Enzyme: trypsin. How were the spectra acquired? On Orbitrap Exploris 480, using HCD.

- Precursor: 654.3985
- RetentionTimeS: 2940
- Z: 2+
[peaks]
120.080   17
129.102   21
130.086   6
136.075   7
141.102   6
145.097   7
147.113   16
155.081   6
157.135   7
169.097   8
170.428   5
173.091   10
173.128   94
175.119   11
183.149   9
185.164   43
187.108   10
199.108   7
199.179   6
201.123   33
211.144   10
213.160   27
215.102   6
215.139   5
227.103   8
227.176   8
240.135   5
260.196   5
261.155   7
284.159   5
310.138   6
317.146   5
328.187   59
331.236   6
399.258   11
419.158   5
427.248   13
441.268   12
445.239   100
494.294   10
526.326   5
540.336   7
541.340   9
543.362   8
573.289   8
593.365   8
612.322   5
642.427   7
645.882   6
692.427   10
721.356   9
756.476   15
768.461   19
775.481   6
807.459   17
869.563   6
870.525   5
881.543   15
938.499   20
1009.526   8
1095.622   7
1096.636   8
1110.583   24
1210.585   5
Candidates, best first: {"VIDVLLPIPSGGK": "confident, 99%"}
Calculated monoisotopic mass: 1306.7860 Da
Cleavages seen: 7 of 12
Neutral mass: 1306.782 Da
Order not shown by the fragments: V1-I2, L6-I8, P9-S10
Assigned peaks: y1-H2O+ at 129.102, y1-NH3+ at 130.086, y1+ at 147.113, a2+ at 185.164, y2-NH3+ at 187.108, b2+ at 213.160, y3+ at 261.155, b3+ at 328.187, a4+ at 399.258, b4+ at 427.248, internal IDVL at 441.268, y5+ at 445.239, b5+ at 540.336, parent-NH3++ at 645.882, y8+ at 768.461, y9+ at 881.543